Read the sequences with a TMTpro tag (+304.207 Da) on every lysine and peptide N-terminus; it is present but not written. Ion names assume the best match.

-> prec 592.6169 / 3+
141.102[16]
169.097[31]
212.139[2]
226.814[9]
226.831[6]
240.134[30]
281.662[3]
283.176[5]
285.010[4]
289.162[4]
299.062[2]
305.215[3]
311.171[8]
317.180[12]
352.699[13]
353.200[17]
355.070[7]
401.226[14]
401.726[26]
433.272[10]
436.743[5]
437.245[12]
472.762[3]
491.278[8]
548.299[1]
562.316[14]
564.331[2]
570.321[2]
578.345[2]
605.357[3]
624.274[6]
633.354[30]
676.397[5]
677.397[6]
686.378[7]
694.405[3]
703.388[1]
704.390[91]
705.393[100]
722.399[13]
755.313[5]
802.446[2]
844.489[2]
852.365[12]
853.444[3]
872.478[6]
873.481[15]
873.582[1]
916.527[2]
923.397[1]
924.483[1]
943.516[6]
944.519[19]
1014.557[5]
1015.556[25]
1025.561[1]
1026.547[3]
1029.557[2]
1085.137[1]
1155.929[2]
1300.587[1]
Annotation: y(2) 289.162, y(5) 624.274, y(6) 755.313, y(7) 852.365, y(8) 923.397, b(3) 578.345, b(5) 722.399, b(6) 853.444, b(7) 924.483, b(5)-H2O 704.390, a(5) 694.405, tag ion 305.215
Shortlist:
#1 ATTGSMAPMGYDNR [99%]
Theoretical neutral mass: 1774.8303 Da
Mass error: -0.8 ppm
Explained intensity: 22%
Backbone bonds with an ion: 7 of 13
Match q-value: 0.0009
From protein: IPT/TIG domain-containing protein (Bd2639, Q6MJX7)
Location: 411-424

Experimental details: The biological source of the sample is Bdellovibrio bacteriovorus HD100. Sample details: strain: HD100 and K-12 MG1655; material: cell pellet; genotype: wild type; medium: Ca/HEPES buffer. The protease used was trypsin. The data come from Orbitrap Fusion Lumos.